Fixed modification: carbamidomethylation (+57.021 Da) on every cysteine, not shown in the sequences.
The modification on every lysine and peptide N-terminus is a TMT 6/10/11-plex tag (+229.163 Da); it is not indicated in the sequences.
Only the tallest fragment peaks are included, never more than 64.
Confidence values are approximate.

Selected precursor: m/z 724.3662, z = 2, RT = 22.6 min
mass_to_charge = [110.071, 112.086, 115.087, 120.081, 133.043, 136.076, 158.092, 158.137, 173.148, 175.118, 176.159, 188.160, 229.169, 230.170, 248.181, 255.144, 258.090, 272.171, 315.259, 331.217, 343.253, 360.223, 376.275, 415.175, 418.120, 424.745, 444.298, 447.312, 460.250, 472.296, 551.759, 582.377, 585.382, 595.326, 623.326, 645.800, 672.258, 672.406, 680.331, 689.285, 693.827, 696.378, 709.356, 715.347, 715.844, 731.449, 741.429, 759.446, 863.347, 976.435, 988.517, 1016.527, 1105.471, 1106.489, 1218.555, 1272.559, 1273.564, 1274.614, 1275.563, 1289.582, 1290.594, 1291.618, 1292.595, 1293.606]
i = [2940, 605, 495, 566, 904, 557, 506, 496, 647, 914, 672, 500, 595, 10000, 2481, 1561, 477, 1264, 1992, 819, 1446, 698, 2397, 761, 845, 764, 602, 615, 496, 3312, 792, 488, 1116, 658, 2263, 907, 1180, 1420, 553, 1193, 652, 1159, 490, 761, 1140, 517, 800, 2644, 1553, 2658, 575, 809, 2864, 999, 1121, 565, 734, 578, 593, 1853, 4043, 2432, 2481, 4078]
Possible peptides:
- IEISSPCCPR (0.99)
Modified residues: only the fixed ones
Calculated monoisotopic mass: 1446.7162 Da
Precursor error: +1.1 ppm
Taxon: Homo sapiens
Order taken from the database: P6-C7
Peak labels:
112.086  immonium R-NH3
133.043  immonium C(cam)
158.092  y1-NH3
175.118  y1
230.170  cleaved tag
255.144  y2-NH3
272.171  y2
315.259  a1
343.253  b1
415.175  y3-NH3
418.120  int PCC
444.298  a2
472.296  b2
585.382  b3
672.258  y5-NH3
672.406  b4
689.285  y5
715.844  prec-NH3^2
731.449  a5
741.429  b5-H2O
759.446  b5
863.347  y7
976.435  y8
1016.527  b7
1105.471  y9

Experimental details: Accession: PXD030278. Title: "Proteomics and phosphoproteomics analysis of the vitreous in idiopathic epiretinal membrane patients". The sample material stems from Homo sapiens. Sample details: material: vitreous humor. Enzymatic digestion was performed using trypsin. The peptide ions were fragmented by HCD; the mass spectrometer was Orbitrap Exploris 480.